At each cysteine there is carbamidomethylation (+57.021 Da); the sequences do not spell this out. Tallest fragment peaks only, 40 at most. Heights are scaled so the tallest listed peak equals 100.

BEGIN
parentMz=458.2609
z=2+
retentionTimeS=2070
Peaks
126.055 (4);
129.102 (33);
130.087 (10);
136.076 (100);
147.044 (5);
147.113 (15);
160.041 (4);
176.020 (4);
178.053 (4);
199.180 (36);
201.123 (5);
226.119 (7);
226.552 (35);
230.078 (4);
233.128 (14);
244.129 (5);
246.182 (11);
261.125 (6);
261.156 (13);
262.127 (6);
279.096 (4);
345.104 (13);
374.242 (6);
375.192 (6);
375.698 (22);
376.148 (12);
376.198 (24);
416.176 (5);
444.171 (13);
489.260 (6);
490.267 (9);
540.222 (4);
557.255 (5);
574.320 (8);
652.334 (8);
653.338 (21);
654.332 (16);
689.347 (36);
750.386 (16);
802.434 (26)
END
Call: ILDDNVVK
Reliability: 0.99
Modifications: none | Elemental formula: C40H70N10O14 | Theoretical neutral mass: 914.5073 Da | Precursor error: -0.1 ppm | Intensity explained: 36% | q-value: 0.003 | Protein match: Peptide ABC transporter substrate-binding protein (CBS1_06675, A0ABX5QSF3) | Precursor neutral mass: 914.507 Da | Residues the ladder does not order: D4-V6
Annotated peaks: y1 at 147.113, y2 at 246.182, y5 at 574.320, y6 at 689.347, y7 at 802.434, y1-H2O at 129.102, y1-NH3 at 130.087, b6-H2O at 652.334, a2 at 199.180, internal-DDN at 345.104, internal-DDNV at 444.171

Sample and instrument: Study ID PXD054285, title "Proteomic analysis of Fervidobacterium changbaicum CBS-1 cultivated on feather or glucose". Organism of origin: Fervidobacterium changbaicum. Conditions of this sample: strain: CBS-1; genome: CP026721. The digest was prepared with trypsin. Which instrument? Orbitrap Exploris 480.